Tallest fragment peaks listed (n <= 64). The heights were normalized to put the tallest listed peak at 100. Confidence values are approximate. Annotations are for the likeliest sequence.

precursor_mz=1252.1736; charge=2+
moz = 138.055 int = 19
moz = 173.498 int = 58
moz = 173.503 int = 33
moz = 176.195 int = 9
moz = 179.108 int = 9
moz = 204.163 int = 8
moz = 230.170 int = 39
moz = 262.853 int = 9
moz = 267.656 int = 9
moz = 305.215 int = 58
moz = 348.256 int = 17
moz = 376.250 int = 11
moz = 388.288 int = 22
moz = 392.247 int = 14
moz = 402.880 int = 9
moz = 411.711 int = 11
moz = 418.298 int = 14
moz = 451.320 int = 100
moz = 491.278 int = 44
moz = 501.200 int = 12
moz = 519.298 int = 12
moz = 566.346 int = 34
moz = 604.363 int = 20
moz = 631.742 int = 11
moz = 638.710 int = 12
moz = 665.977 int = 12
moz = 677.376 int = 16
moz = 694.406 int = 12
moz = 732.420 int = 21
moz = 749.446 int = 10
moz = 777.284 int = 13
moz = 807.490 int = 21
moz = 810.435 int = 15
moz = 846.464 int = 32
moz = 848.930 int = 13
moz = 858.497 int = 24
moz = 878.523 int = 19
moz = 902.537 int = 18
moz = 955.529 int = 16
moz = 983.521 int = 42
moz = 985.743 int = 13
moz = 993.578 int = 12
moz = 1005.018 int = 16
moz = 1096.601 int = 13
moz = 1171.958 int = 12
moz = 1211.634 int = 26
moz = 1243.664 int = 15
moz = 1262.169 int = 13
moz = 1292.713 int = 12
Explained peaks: 305.22 = tag ion; 348.26 = a1; 376.25 = b1; 451.32 = y1; 491.28 = b2; 566.35 = y2; 604.36 = b3; 677.38 = y3-17; 694.41 = y3; 732.42 = b4; 807.49 = y4; 846.46 = b5; 848.93 = b13(2+); 878.52 = y5; 955.53 = a6; 983.52 = b6; 1096.60 = b7; 1211.63 = b8; 1243.66 = precursor-17(2+); 1292.71 = y9
Call: [TMTpro]-ADLQNHLDTAQNALQDK[TMTpro], 0.99
PTMs: a TMTpro tag on the N-terminus and a TMTpro tag on K17 | Matched intensity: 54% | Species: Rattus norvegicus

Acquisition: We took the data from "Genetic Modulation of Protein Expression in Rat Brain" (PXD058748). Sampled organism(s): Rattus norvegicus. The proteins underwent trypsin digestion. Spectra were acquired by HCD fragmentation; the instrument was Orbitrap Fusion.